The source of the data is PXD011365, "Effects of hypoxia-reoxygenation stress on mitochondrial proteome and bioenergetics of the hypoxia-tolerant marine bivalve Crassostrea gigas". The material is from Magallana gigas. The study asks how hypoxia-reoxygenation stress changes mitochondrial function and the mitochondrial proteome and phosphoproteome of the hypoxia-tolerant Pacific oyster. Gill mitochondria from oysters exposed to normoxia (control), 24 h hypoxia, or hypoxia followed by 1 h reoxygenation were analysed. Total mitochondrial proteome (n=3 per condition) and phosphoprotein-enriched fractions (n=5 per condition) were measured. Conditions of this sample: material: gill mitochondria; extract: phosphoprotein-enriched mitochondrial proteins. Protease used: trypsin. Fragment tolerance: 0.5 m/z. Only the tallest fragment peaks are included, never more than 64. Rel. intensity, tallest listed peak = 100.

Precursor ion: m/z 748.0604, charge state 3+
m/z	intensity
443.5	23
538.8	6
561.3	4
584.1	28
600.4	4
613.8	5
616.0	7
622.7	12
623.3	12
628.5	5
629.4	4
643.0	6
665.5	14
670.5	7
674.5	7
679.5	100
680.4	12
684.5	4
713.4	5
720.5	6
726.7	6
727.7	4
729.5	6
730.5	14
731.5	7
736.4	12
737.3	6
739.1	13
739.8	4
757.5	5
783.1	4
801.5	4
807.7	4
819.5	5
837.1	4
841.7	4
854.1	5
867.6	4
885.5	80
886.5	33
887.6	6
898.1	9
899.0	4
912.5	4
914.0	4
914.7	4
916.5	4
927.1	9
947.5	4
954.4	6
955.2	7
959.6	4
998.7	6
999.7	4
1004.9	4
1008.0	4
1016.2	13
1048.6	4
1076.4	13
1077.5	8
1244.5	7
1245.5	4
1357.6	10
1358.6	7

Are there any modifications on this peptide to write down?
No.

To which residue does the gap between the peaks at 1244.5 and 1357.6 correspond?
Here the gap is 113.1, a match for leucine or isoleucine (L/I) with its residue mass of 113.1.

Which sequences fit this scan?
GMEFLHTMEPAIPNLILTSK (confident)

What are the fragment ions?
443.5 -> y8^2+, 561.3 -> y5, 584.1 -> y11^2+, 622.7 -> b11^2+, 674.5 -> y6, 679.5 -> b12^2+, 867.6 -> y8-H2O, 885.5 -> y8, 886.5 -> y8 isotope, 898.1 -> b16^2+, 947.5 -> b8, 998.7 -> y9, 999.7 -> y9 isotope, 1048.6 -> b19^2+, 1076.4 -> b9, 1077.5 -> b9 isotope, 1244.5 -> b11, 1245.5 -> b11 isotope, 1357.6 -> b12, 1358.6 -> b12 isotope

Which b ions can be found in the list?
b8, b9, b11, b12, b16 and b19.

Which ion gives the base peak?
That peak, m/z 679.5, is b12^2+: the first 12 residues (GMEFLHTMEPAI), charge 2+.